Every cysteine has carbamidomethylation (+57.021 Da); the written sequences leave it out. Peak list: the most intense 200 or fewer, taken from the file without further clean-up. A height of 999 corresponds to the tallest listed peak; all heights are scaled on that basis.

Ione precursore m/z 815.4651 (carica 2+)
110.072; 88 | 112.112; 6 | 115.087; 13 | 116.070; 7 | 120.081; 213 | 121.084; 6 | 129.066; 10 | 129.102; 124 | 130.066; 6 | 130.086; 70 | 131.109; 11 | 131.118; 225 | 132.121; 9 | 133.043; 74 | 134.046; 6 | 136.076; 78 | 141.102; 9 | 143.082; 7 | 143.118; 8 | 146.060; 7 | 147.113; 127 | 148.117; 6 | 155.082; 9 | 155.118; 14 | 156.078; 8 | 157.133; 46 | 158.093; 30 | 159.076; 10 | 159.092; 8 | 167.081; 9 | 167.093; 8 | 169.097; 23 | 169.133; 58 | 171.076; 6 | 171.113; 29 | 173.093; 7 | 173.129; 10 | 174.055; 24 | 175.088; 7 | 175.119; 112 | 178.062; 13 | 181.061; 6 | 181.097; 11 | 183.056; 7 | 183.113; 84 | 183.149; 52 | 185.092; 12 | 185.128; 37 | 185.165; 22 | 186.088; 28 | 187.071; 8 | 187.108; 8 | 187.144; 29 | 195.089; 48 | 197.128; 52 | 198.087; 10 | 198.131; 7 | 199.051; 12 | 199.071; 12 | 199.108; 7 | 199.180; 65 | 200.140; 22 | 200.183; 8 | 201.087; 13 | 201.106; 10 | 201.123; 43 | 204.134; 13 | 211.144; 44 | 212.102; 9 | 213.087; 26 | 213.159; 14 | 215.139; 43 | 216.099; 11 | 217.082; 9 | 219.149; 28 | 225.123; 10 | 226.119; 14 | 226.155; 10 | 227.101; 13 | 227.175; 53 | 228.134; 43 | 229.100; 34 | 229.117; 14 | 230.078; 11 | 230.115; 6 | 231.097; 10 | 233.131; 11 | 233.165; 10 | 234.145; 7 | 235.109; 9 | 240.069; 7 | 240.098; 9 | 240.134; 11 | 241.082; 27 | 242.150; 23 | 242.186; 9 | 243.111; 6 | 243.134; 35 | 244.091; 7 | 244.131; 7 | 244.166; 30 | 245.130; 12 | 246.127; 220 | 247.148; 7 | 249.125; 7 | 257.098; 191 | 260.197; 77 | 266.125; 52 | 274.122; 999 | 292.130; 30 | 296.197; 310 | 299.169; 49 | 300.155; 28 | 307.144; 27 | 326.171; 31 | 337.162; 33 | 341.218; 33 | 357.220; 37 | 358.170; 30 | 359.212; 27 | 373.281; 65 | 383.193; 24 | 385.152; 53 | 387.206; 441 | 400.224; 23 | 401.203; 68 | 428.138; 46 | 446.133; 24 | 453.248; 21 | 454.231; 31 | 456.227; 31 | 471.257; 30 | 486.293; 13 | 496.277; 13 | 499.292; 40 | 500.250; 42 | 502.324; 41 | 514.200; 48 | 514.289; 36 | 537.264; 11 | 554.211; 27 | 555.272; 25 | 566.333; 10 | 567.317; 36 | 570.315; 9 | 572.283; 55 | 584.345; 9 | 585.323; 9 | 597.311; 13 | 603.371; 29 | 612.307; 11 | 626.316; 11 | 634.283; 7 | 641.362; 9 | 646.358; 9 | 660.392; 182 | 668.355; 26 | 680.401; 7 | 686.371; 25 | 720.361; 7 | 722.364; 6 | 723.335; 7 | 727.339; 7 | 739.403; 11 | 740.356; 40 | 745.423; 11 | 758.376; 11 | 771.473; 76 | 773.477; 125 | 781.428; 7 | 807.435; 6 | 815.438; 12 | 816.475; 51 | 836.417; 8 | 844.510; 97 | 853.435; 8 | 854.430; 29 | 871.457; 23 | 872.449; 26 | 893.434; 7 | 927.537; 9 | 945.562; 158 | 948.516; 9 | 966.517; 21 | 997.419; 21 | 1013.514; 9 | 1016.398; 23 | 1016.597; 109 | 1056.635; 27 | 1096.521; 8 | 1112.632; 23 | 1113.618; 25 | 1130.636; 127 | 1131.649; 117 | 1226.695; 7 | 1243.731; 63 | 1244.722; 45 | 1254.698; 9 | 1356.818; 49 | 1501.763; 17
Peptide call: ICLINATALGTEILK
Confidence: 0.99
Lower-ranked matches: none found
Mods: only the fixed ones
Formula: C72H128N18O22S
Theoretical neutral mass: 1628.9171 Da
Precursor error: -0.9 ppm
Share of listed intensity explained: 52%
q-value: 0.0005
Protein: NEDD8-activating enzyme E1 regulatory subunit (LOC118281876, A0A2H1WS32)
Protein's organism: Spodoptera frugiperda
Order taken from the database: I1-C2
Annotated peaks: y1 147.113 | y2 260.197 | y3 373.281 | y4 502.324 | y5 603.371 | y6 660.392 | y7 773.477 | y8 844.510 | y9 945.562 | y10 1016.597 | y11 1130.636 | y12 1243.731 | y13 1356.818 | b2 274.122 | b3 387.206 | y1-H2O 129.102 | y1-NH3 130.086 | y2-H2O 242.186 | y11-H2O 1112.632 | y11-NH3 1113.618 | y12-NH3 1226.695 | b5-NH3 597.311 | a2 246.127 | a3 359.212 | int. LG-CO 143.118 | int. AT-H2O 155.082 | int. AL-CO 157.133 | int. NA-CO 158.093 | int. GT 159.076 | int. LG 171.113 | int. AT 173.093 | int. AL 185.128 | int. NA 186.088 | int. LI-CO 199.180 | int. IN-CO 200.140 | int. TE-H2O 213.087 | int. EI-CO 215.139 | int. EI-H2O 225.123 | int. ATA-H2O 226.119 | int. LI 227.175 | int. IN 228.134 | int. TE 231.097 | int. ALG 242.150 | int. EI 243.134 | int. ATA 244.131 | int. INA 299.169 | int. LIN 341.218 | int. NATA 358.170 | int. LGTE 401.203 | imm. C(cam) 133.043 | imm. C(cam)+i 134.046 | y1+i 148.117 | int. LI-CO+i 200.183 | y11+i 1131.649

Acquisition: Species in the dataset: Spodoptera frugiperda and Trichoplusia ni. Experimental condition: strain: Sf21; material: cells; extract: tryptic peptides, high pH reversed-phase prefractionated; method: MaxQuant Andromeda peak list, HCD FTMS. The proteins were cleaved with trypsin. Peaks come from MaxQuant's processed lists, in which most multiply charged fragments are given as 1+.